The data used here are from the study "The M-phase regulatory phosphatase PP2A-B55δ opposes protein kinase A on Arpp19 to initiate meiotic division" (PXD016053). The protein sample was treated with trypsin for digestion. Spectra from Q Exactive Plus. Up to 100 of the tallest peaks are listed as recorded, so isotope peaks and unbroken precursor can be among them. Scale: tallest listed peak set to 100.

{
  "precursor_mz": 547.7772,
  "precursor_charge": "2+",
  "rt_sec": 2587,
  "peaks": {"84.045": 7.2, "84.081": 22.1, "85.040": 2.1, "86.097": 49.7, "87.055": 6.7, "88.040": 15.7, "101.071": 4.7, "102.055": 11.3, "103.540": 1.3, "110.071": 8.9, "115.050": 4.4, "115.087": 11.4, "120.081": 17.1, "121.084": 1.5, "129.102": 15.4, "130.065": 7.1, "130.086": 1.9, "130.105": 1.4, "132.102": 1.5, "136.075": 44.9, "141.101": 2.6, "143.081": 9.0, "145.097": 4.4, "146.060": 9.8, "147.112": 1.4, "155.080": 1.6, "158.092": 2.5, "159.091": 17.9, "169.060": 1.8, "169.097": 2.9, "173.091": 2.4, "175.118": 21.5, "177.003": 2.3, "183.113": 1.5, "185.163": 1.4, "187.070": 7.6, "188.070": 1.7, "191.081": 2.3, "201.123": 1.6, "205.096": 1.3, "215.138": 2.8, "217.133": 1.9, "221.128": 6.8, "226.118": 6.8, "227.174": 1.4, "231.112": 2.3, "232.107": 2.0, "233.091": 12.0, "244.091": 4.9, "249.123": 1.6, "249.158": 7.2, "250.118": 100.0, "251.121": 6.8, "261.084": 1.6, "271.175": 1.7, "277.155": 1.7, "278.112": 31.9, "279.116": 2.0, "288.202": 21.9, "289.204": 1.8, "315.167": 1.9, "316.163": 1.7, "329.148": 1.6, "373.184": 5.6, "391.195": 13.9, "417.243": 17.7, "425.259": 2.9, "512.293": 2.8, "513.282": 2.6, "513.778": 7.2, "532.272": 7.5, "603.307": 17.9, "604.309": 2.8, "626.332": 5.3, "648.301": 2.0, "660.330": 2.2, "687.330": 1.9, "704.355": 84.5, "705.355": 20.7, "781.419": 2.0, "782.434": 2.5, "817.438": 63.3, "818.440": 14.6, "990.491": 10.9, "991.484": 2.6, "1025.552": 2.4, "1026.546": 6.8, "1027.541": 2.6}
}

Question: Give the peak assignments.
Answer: 175.118 [y1 +R] | 288.202 [y2 +L] | 417.243 [y3 +E] | 532.272 [y4 +D] | 603.307 [y5 +A] | 704.355 [y6 +T] | 817.438 [y7 +I] | 278.112 [b2 +NY] | 391.195 [b3 +I] | 158.092 [y1-NH3] | 271.175 [y2-NH3] | 687.330 [y6-NH3] | 261.084 [b2-NH3] | 373.184 [b3-H2O] | 87.055 [a1] | 250.118 [a2] | 145.097 [int TA-CO] | 155.080 [int TA-H2O] | 173.091 [int TA] | 187.070 [int AD] | 215.138 [int IT] | 249.158 [int YI-CO] | 277.155 [int YI] | 84.045 [E-H2O immonium] | 86.097 [L/I immonium] | 88.040 [D immonium] | 102.055 [E immonium] | 136.075 [Y immonium] | 251.121 [a2 isotope] | 279.116 [b2 isotope] | 289.204 [y2 isotope] | 604.309 [y5 isotope] | 705.355 [y6 isotope] | 818.440 [y7 isotope]

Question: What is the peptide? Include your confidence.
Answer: NYITADELR
Confidence in the match: confident

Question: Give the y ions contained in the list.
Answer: y1, y2, y3, y4, y5, y6 and y7.

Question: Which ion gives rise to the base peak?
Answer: The signal at m/z 250.118 corresponds to a2, namely the first 2 residues (NY), charge 1+, minus CO.